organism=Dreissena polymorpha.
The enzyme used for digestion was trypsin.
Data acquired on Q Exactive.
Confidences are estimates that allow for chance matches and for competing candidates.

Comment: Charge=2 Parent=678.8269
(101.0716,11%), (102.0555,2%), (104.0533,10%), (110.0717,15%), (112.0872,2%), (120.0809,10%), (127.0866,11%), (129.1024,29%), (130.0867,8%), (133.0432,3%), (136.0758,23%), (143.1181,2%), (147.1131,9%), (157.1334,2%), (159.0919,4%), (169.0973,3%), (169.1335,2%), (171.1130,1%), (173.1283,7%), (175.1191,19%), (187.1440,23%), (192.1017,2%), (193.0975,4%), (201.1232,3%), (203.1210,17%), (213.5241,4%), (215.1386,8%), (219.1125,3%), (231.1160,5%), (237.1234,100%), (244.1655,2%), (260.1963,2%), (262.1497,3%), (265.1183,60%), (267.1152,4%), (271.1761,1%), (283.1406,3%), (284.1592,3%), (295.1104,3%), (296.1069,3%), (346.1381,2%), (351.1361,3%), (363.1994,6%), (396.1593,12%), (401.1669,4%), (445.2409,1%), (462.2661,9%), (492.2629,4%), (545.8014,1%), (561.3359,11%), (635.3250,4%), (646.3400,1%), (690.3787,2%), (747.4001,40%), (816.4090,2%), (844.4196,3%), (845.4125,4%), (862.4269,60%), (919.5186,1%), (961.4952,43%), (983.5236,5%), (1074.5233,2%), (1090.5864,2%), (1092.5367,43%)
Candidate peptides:
1. TYMVDGEVVTSR | firm
Calculated mass: 1355.6391 Da
Mass error: +0.1 ppm
Intensity explained: 72%
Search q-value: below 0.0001
Observed mass: 1355.639 Da
Assigned peaks:
102.0555	immonium E
104.0533	immonium M
112.0872	immonium R-NH3
136.0758	immonium Y
173.1283	internal VT-CO
175.1191	y1
201.1232	internal VT
203.1210	internal MV-CO
231.1160	internal MV
237.1234	a2
262.1497	y2
265.1183	b2
267.1152	internal YM-CO
295.1104	internal YM
363.1994	y3
396.1593	b3
401.1669	internal VDGE
445.2409	y4-NH3
462.2661	y4
561.3359	y5
690.3787	y6
747.4001	y7
844.4196	y8-H2O
862.4269	y8
961.4952	y9
1074.5233	y10-H2O
1092.5367	y10